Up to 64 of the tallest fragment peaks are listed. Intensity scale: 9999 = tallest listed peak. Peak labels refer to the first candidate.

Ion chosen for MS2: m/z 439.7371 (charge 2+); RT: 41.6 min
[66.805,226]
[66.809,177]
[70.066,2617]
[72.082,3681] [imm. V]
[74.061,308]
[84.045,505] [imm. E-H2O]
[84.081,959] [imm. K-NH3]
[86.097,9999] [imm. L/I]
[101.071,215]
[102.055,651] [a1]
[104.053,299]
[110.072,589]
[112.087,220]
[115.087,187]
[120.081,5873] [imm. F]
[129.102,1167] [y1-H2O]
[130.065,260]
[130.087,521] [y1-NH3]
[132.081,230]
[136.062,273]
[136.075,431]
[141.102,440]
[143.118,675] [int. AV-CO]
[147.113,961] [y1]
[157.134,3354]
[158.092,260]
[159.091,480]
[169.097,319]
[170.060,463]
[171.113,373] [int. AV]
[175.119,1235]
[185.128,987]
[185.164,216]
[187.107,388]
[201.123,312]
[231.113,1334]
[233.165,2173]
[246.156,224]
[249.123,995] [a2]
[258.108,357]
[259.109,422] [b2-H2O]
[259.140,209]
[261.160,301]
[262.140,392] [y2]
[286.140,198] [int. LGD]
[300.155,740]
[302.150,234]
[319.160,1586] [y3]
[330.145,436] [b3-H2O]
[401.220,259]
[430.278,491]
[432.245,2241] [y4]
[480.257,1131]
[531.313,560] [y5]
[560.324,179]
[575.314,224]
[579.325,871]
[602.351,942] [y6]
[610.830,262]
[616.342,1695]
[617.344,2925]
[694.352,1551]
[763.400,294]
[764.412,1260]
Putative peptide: EFAVLGDK (90%)
Mods: none; Theoretical neutral mass: 877.4545 Da; Matched intensity: 52%; Bonds covered: 6 of 7; Source protein: TIGR02265 family protein (MXAN_5830, Q1D056); Residues: 137-144; Precursor neutral mass: 877.460 Da

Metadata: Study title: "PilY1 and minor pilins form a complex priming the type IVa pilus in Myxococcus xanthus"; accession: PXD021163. This one is from Myxococcus xanthus DK 1622. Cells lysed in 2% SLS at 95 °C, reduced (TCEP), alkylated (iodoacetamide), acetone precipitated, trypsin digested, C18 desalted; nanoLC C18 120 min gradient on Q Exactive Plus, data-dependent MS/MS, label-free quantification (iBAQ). Digestion enzyme: trypsin.